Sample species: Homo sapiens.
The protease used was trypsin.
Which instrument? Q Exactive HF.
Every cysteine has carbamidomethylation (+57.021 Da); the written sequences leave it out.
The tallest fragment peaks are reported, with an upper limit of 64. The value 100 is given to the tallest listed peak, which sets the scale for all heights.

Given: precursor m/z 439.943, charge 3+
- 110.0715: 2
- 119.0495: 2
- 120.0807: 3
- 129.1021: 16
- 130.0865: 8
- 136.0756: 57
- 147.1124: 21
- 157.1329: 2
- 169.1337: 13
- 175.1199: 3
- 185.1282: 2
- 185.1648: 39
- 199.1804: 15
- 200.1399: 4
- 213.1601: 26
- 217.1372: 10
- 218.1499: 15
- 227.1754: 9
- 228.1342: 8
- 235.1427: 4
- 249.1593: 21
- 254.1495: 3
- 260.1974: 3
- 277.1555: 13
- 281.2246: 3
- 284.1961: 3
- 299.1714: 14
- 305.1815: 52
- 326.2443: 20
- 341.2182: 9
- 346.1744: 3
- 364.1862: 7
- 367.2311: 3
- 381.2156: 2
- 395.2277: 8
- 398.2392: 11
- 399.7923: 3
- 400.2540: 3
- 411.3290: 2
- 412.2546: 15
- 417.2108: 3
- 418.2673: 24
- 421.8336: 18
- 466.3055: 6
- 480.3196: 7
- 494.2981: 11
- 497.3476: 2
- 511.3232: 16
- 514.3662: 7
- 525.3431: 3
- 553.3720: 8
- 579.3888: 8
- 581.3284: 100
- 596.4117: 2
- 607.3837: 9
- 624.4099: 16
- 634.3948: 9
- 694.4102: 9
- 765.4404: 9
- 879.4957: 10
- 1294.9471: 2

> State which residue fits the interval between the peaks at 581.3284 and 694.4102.
gap=113.0818; residue=leucine or isoleucine (L/I); residue mass=113.0841

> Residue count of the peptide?
Peptide length = 12 residues.

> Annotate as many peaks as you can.
y5 581.3284
imm(Y) 136.0756
y3 305.1815
a2 185.1648
b2 213.1601
y4 418.2673
y1 147.1124
int(IY-CO) 249.1593
b3 326.2443
y1-H2O 129.1021
b6 624.4099
y2 218.1499
int(LL-CO) 199.1804
int(LLNA) 412.2546
int(LNA) 299.1714
int(IY) 277.1555
y8 879.4957
b6-NH3 607.3837
y7 765.4404
int(LLN) 341.2182
y6 694.4102
int(LL) 227.1754
b5 553.3720
y1-NH3 130.0865
int(LN) 228.1342
int(YLS) 364.1862
y2-H2O 200.1399
y4-H2O 400.2540
int(YLS-H2O) 346.1744
a6 596.4117
int(AI-CO) 157.1329
int(AI) 185.1282

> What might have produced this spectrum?
LVLLNAIYLSAK [secure, 99%]

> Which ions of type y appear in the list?
y1, y2, y3, y4, y5, y6, y7 and y8.

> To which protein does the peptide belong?
Plasma protease C1 inhibitor (SERPING1, P05155), residues 287 to 298.

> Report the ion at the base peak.
The ion observed at m/z 581.3284 is y5. It represents the last 5 residues (YLSAK), charge 1+.

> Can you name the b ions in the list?
b2, b3, b5 and b6.